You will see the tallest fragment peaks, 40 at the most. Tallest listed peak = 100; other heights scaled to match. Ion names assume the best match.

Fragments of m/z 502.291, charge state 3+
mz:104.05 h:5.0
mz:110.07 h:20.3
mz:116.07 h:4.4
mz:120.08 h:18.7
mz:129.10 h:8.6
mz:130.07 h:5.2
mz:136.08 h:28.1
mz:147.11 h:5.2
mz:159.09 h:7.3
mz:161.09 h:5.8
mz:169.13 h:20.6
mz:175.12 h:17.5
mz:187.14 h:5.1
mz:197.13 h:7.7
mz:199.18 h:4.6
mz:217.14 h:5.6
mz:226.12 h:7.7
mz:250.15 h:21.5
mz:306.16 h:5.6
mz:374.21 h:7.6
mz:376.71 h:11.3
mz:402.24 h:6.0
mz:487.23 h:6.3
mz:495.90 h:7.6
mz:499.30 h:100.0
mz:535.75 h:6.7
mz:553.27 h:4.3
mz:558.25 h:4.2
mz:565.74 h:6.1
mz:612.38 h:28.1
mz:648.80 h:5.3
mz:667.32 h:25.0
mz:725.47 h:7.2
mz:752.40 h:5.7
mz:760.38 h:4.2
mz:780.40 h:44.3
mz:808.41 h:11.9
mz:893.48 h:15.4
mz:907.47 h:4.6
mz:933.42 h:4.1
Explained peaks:
- 175.12: y1+
- 402.24: y3+
- 499.30: y4+
- 250.15: y4++
- 612.38: y5+
- 725.47: y6+
- 553.27: b6+
- 667.32: b7+
- 780.40: b8+
- 893.48: b9+
- 752.40: a8+
- 226.12: int. PQ
- 110.07: imm H
Plausible peptides: {"SSGHLANILIPQVR": "99%"}
PTMs: none | Molecular formula: C66H113N21O19 | Calculated mass: 1503.8522 Da | Bond coverage: 7 of 13 | Protein: Allergen V5/Tpx-1 family protein (Pden_2003, A1B3K1) | Taxon: Paracoccus denitrificans | Precursor neutral mass: 1503.851 Da

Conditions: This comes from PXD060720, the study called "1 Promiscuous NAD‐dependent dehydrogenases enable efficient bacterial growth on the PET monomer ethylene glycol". Source species: Paracoccus denitrificans SD1. Experimental condition: material: cells. Proteolytic enzyme: trypsin. Instrument = Orbitrap Exploris 480; fragmentation = HCD.